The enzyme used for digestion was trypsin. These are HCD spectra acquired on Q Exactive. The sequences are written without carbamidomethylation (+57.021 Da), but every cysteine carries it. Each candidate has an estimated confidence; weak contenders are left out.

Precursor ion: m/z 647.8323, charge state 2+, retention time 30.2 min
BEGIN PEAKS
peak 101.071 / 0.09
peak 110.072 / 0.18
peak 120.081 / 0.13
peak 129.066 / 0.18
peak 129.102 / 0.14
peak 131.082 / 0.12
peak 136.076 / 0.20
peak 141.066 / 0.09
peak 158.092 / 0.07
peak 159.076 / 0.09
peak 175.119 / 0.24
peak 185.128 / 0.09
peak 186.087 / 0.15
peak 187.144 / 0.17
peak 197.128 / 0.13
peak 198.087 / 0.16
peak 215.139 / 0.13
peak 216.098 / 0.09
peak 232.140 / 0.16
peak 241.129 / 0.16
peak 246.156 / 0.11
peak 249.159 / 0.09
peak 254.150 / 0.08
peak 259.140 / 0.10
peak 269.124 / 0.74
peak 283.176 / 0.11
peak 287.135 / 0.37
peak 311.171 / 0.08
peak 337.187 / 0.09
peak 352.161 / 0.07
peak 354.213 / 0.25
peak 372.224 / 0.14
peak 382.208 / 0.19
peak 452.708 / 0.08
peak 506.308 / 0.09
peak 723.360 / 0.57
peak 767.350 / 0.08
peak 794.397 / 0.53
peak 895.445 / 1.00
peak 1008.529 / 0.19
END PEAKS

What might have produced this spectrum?
AGGTITAGCFLAR, probability 0.99

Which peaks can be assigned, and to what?
895.45: y8; 269.12: b4-H2O; 723.36: y6; 794.40: y7; 287.14: b4; 175.12: y1; 1008.53: y9; 382.21: b5-H2O; 129.07: b2; 187.14: int TI-CO; 198.09: int GGT-H2O; 186.09: b3; 120.08: imm F; 197.13: int TI-H2O; 215.14: int TI; 131.08: int GT-CO; 246.16: y2; 259.14: a4; 159.08: int GT; 101.07: a2; 216.10: int GGT; 506.31: y4; 141.07: int GT-H2O; 185.13: int LA; 158.09: a3

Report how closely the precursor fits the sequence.
With a calculated m/z of 647.8323, the error comes to +0.1 ppm.

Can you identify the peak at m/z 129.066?
The peak at m/z 129.066 is b2: the first 2 residues (AG), charge 1+.